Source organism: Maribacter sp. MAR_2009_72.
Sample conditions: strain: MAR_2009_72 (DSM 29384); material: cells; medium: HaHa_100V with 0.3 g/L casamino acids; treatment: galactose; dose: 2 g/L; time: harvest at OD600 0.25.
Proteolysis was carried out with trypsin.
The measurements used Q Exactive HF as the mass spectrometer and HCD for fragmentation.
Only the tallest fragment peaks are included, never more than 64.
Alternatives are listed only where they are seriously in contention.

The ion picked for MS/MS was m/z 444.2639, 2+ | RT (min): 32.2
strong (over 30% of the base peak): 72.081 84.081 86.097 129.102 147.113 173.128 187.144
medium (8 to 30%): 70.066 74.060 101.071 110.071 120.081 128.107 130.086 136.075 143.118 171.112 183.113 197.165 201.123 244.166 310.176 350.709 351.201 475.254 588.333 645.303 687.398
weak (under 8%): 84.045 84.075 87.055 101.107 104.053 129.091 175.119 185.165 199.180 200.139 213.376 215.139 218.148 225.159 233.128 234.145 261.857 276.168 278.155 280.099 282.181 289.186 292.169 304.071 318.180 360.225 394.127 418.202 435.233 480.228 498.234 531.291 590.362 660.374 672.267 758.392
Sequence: VTVLDAAAK (99%)
Mods: none; Chemical formula: C39H70N10O13; Monoisotopic mass: 886.5124 Da; Explained intensity: 58%; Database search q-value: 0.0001
Fragment assignments:
ion	m/z
y1	147.113
y2	218.148
y3	289.186
y4	360.225
y5	475.254
y6	588.333
y7	687.398
b2	201.123
y1-H2O	129.102
y1-NH3	130.086
y2-H2O	200.139
b2-H2O	183.113
b3-H2O	282.181
a2	173.128
Imm-V	72.081
Imm-T	74.060
Imm-K-NH3	84.081
Imm-L/I	86.097
Imm-K	101.107